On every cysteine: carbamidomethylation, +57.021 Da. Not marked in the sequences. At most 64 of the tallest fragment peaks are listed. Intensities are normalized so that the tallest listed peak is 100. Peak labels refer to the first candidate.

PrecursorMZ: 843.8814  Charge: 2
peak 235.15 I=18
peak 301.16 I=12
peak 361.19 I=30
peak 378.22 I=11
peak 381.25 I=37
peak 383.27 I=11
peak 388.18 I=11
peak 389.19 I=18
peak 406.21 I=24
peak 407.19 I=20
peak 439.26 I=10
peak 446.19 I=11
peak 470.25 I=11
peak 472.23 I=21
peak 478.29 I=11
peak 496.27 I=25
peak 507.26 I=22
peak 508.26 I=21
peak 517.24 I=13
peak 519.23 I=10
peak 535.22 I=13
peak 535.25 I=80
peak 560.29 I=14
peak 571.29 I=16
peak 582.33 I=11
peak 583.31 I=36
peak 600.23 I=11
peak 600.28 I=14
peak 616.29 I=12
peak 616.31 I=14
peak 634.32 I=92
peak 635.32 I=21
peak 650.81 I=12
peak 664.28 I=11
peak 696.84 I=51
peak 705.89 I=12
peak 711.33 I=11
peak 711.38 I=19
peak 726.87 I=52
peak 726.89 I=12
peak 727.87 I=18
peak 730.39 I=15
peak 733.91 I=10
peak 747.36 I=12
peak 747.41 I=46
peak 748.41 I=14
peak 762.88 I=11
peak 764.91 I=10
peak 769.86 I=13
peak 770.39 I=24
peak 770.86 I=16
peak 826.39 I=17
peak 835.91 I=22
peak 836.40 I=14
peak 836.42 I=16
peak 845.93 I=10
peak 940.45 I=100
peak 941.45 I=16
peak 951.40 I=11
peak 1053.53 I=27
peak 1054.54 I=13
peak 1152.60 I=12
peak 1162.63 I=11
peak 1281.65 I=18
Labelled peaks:
- 381.25: y3 +YAK
- 496.27: y4 +D
- 583.31: y5 +S
- 711.38: y6 +Q
- 826.39: y7 +D
- 940.45: y8 +N
- 1053.53: y9 +I
- 1152.60: y10 +V
- 1281.65: y11 +E
- 726.87: y13++ +GN
- 770.39: y14++ +S
- 235.15: b2 +FS
- 406.21: b4 +GN
- 535.25: b5 +E
- 634.32: b6 +V
- 747.41: b7 +I
- 478.29: y4-H2O
- 388.18: b4-H2O
- 389.19: b4-NH3
- 517.24: b5-H2O
- 616.31: b6-H2O
- 730.39: b7-NH3
- 378.22: a4
- 507.26: a5
- 635.32: b6 13C
- 748.41: b7 13C
- 941.45: y8 13C
- 1054.54: y9 13C
Match: FSGNEVINDQSDYAK - confident, 99%
PTMs: none
Bond coverage: 11 of 14
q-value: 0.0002
Source protein: Probable 1,3-beta-glucanosyltransferase GAS3 (GAS3, Q03655)
Position in protein: 165-179
Organism: Saccharomyces cerevisiae
Neutral mass: 1685.748 Da
Order taken from the database: G3-N4, Y13-K15

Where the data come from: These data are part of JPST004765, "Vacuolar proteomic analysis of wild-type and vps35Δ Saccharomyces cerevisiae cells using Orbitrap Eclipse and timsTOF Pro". organism=Saccharomyces cerevisiae. Vacuoles isolated from stationary-phase yeast cells; label-free LC-MS/MS acquired on Orbitrap Eclipse and timsTOF Pro for cross-validation. Proteins were proteolysed with trypsin. Fragment m/z values are accurate only to about 0.5.